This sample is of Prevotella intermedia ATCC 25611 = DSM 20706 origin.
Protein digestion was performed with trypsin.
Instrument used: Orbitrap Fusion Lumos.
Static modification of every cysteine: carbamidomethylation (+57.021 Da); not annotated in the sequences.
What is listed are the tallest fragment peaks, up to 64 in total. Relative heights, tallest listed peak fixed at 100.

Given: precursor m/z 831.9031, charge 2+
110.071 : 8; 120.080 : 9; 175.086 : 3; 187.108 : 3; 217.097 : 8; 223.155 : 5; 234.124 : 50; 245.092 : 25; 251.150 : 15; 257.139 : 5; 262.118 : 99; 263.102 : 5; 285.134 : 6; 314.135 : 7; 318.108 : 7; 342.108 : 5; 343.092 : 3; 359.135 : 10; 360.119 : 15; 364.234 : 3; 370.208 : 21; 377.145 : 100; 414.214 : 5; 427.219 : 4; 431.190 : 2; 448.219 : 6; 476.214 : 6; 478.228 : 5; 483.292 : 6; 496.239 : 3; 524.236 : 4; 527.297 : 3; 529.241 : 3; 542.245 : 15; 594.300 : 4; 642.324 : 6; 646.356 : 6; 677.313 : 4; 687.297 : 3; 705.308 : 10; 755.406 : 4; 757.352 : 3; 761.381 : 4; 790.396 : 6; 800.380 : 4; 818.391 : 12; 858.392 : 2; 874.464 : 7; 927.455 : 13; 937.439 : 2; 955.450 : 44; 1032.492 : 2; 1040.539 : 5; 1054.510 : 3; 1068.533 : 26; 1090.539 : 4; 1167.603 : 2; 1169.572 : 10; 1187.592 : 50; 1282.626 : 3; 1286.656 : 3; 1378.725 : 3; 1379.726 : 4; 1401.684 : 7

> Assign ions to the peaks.
370.208 y3 +HIT; 483.292 y4 +L; 646.356 y5 +Y; 761.381 y6 +D; 874.464 y7 +L; 1090.539 y9 +TD; 1187.592 y10 +P; 594.300 y10^2+; 1286.656 y11 +V; 1401.684 y12 +D; 262.118 b2 +NF; 377.145 b3 +D; 476.214 b4 +V; 1169.572 y10-H2O; 245.092 b2-NH3; 359.135 b3-H2O; 360.119 b3-NH3; 234.124 a2; 448.219 a4; 223.155 internal-LH-CO; 251.150 internal-LH; 263.102 internal-FD; 314.135 internal-PTD; 364.234 internal-LHI; 414.214 internal-YLH; 427.219 internal-PTDL; 527.297 internal-YLHI; 529.241 internal-DYLH; 542.245 internal-PTDLD; 705.308 internal-PTDLDY; 110.071 H immonium; 120.080 F immonium

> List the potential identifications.
NFDVPTDLDYLHIT
ID confidence: almost certain

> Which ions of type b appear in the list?
b2, b3 and b4.